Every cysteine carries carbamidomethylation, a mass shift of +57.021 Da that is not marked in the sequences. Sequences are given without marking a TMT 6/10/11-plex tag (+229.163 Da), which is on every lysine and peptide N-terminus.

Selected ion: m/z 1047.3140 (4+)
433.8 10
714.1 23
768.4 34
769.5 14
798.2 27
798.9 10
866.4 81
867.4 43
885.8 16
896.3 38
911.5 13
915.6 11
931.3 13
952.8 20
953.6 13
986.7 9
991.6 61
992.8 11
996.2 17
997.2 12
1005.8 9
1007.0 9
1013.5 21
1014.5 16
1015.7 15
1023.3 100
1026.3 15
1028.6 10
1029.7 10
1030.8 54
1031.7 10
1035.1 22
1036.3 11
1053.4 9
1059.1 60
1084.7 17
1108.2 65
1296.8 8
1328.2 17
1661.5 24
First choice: KILDPNTGEPAPVLSSPPPADVSTFLAFPS[+79.9663]PEK
ID confidence: 85%
PTMs: phosphorylation on S30 | Chemical formula: C181[13C]12H305N39[15N]3O58P | Mass error: +0.2 ppm | Explained intensity: 46% | Taxon: Homo sapiens | Neutral mass: 4185.227 Da | Order taken from the database: K1-E9, P10-A11, P12-V13, S16-V22, S23-L26, P29-K33
Fragment assignments:
433.8 y5^2
714.1 b9^2
768.4 y5-98
798.2 b11^2
866.4 y5
867.4 y5 M+1
896.3 b13^2
915.6 y6-98
952.8 b14^2
986.7 y7-98
996.2 b15^2
1013.5 y6
1014.5 y6 M+1
1030.8 b16-18^2
1084.7 y7
1296.8 y22^2
1328.2 b22^2

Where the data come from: Source organism: Homo sapiens. Conditions of this sample: fraction: 18. Proteolytic enzyme: trypsin. Run on Orbitrap Fusion Lumos, fragmented with CID. Fragment m/z values are accurate only to about 0.5.